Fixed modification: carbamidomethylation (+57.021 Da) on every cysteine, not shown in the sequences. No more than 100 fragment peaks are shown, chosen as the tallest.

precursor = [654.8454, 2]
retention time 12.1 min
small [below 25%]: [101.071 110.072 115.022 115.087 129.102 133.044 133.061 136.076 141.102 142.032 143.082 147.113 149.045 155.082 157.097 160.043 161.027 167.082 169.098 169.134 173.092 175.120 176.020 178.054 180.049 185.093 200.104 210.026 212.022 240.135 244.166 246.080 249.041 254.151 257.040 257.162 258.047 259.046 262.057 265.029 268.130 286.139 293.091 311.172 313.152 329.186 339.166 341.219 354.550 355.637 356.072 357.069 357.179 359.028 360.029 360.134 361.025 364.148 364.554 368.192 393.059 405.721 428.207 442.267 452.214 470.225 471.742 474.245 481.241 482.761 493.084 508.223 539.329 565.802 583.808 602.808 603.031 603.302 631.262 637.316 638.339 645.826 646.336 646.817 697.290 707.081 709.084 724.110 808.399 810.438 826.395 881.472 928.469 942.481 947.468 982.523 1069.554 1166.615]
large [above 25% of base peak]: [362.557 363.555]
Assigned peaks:
* 147.113 = y1 +K
* 244.166 = y2 +P
* 341.219 = y3 +P
* 442.267 = y4 +T
* 810.438 = y8
* 405.721 = y8++
* 881.472 = y9 +A
* 982.523 = y10 +T
* 1069.554 = y11 +S
* 1166.615 = y12 +P
* 583.808 = y12++
* 143.082 = b2 +AA
* 240.135 = b3 +P
* 129.102 = y1-H2O
* 482.761 = y10-H2O++
* 481.241 = b6-H2O
* 115.087 = a2
* 646.336 = prec-NH3++
Proposed peptides:
  AAPSTAPAEATPPK | firm
PTMs: none
Mass error: +3.1 ppm
Backbone bonds with an ion: 9 of 13
From protein: BAG family molecular chaperone regulator 3 (BAG3, O95817)
Residues: 396-409
Species: Homo sapiens
Residues the ladder does not order: P7-A10

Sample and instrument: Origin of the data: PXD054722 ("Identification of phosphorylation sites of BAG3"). Material from Homo sapiens was analysed. Recorded for this sample: strain: HEK293; material: cells; genotype: BAG3-FLAG + CaMKIIδ(D-S)-Myc overexpression; extract: anti-FLAG immunoprecipitate, BAG3 gel band, trypsin digest. The protease used was trypsin. Peptides were fragmented with HCD and the spectra were recorded on Q Exactive.